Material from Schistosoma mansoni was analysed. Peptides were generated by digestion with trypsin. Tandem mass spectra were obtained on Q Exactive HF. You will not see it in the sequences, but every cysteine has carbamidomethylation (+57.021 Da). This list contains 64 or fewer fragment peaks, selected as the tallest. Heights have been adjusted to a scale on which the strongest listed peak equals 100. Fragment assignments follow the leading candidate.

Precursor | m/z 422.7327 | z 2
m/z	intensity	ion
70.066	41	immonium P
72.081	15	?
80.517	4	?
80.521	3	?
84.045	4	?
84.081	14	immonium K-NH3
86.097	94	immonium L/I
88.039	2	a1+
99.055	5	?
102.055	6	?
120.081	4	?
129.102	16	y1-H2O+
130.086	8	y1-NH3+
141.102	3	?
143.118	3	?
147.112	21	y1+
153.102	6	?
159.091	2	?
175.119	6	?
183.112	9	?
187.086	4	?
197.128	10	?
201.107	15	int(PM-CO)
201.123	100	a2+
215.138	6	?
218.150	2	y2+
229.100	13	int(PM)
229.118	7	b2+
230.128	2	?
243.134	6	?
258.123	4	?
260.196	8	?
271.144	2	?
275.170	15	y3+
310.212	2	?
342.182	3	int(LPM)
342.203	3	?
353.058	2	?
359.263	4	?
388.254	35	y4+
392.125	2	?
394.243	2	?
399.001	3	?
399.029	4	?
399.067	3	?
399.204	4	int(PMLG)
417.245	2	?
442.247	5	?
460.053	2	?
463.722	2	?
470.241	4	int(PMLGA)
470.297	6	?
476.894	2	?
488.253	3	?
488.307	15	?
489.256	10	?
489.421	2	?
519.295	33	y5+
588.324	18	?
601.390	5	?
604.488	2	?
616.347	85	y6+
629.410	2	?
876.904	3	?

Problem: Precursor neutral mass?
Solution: Computed: 843.451 Da. Method: (m/z − 1.00728) × 2.

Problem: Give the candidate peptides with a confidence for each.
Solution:
1) DLPMLGAK (confidence 99%)